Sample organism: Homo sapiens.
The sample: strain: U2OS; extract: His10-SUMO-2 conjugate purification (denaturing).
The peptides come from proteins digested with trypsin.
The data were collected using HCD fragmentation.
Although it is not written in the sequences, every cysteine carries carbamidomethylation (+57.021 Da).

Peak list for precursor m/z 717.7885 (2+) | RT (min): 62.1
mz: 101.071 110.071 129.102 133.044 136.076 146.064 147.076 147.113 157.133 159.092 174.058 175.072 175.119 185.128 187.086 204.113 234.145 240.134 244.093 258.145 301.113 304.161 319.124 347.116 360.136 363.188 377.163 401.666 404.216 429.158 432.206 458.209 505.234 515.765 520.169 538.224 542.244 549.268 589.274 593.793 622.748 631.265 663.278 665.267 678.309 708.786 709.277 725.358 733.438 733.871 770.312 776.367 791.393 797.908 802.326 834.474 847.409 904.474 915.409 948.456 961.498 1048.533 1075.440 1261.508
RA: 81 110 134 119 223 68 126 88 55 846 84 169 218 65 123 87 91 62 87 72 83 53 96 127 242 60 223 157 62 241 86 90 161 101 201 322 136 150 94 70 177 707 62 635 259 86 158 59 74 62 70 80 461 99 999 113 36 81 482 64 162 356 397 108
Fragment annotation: y1 +R (175.119); y2 +E (304.161); y4 +NS (505.234); y5 +C (665.267); y6 +H (802.326); y6^2 (401.666); y7 +L (915.409); y7^2 (458.209); y8 +C (1075.440); y8^2 (538.224); y9^2 +W (631.265); b1 +[Acetyl]-M (174.058); b2 +W (360.136); b3 +C (520.169); b5 +LH (770.312); y9-NH3^2 (622.748); a1 (146.064); precursor-H2O^2 (708.786); precursor-NH3^2 (709.277); internal WC-CO (319.124); internal WC (347.116); immonium H (110.071); immonium C(cam) (133.044); immonium W (159.092)
Possible peptides:
#1 [Acetyl]-MWCLHCNSER (near certain, 99%)
Chemical formula: C58H87N19O18S3; Theoretical neutral mass: 1433.5639 Da; Precursor mass error: -1.0 ppm; Share of listed intensity explained: 58%; Backbone bonds with an ion: 8 of 9; Protein: IQ motif and SEC7 domain-containing protein 1 (IQSEC1, Q6DN90); Location: 1-10; Stretches of unproven order: N7-S8